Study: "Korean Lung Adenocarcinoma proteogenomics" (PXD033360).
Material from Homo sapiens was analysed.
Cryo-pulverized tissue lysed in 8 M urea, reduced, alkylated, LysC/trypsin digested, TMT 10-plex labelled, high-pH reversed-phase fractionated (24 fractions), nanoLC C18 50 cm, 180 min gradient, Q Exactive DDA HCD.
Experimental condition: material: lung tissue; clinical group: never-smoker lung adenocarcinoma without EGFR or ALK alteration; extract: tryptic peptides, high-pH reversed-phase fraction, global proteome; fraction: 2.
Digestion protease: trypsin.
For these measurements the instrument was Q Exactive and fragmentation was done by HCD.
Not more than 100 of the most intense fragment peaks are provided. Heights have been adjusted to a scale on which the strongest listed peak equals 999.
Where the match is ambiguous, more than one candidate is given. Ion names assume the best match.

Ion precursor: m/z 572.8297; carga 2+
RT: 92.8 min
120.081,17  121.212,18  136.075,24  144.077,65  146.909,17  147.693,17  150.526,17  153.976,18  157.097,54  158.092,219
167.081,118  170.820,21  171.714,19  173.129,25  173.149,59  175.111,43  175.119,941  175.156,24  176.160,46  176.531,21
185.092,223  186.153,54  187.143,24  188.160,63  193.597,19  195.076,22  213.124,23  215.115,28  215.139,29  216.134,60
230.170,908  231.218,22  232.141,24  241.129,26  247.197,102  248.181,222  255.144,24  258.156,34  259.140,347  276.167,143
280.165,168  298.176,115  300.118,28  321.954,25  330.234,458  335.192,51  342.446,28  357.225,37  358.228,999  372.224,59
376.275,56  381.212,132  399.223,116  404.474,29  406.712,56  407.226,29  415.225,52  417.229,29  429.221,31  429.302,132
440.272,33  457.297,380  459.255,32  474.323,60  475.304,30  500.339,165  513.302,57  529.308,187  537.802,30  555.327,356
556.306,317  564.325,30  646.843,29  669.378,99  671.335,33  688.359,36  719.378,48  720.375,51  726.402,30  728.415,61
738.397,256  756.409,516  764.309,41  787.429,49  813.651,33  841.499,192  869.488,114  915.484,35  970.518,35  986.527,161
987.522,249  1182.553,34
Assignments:
157.097  int(PS-28)
158.092  y1-17
167.081  int(PS-18)
175.119  y1
185.092  int(PS)
187.143  int(IT-28)
215.139  int(IT)
230.170  cleaved tag
258.156  y2-18
259.140  y2-17
276.167  y2
280.165  int(PSI-18)
298.176  int(PSI)
300.118  int(DPS)
330.234  a1
358.228  b1
372.224  y3-17
399.223  int(PSIT)
429.302  a2
440.272  b2-17
457.297  b2
459.255  y4-17
555.327  y5-18
556.306  y5-17
669.378  b4
671.335  y6-17
688.359  y6
728.415  a5
738.397  b5-18
756.409  b5
787.429  y7
841.499  a6
869.488  b6
Peptide candidates: {"(+229.16)-QVDPSITR": 0.95}
PTMs: a TMT 6/10/11-plex tag on the N-terminus | Theoretical neutral mass: 1143.6451 Da | Bonds covered: 6 of 7 | Source protein: Protein MEMO1 (MEMO1, Q9Y316) | Residues: 65-72